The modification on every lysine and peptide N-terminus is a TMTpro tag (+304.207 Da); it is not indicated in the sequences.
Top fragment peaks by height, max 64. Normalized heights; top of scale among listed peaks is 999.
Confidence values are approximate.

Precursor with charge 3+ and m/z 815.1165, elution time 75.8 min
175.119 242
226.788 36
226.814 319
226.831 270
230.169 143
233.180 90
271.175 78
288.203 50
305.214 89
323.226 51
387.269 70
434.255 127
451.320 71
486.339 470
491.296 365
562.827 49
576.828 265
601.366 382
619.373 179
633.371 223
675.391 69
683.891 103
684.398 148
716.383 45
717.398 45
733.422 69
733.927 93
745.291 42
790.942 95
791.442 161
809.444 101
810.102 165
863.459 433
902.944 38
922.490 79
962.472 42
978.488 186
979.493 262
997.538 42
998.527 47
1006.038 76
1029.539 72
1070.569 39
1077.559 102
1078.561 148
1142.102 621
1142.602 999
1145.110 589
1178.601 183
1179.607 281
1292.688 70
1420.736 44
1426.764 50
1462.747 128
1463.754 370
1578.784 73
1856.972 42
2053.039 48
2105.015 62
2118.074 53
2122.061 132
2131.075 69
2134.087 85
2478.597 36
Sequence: EKDGNITVDFDDVVIR
Conf.: 99%
Next best: nothing close
PTMs: only the fixed ones | Chemical formula: C95[13C]14H177N23[15N]4O35 | Error: +1.0 ppm | Explained intensity: 46% | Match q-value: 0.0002 | Precursor neutral mass: 2442.328 Da | Residues the ladder does not order: K2-D3, G4-N5
Fragment annotation: 175.119 [y1] | 271.175 [y2-17] | 288.203 [y2] | 305.214 [tag ion] | 387.269 [y3] | 434.255 [b1] | 486.339 [y4] | 491.296 [b3^2] | 576.828 [b5^2] | 601.366 [y5] | 633.371 [b6^2] | 675.391 [b7-17^2] | 683.891 [b7^2] | 684.398 [b7^2 13C] | 716.383 [y6] | 733.422 [b8^2] | 733.927 [b8^2 13C] | 790.942 [b9^2] | 791.442 [b9^2 13C] | 809.444 [precursor-17^3] | 863.459 [y7] | 978.488 [y8] | 979.493 [b12^2] | 1077.559 [y9] | 1078.561 [b14^2] | 1178.601 [y10] | 1462.747 [y13]

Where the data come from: Digest: trypsin. Instrument = Orbitrap Fusion Lumos.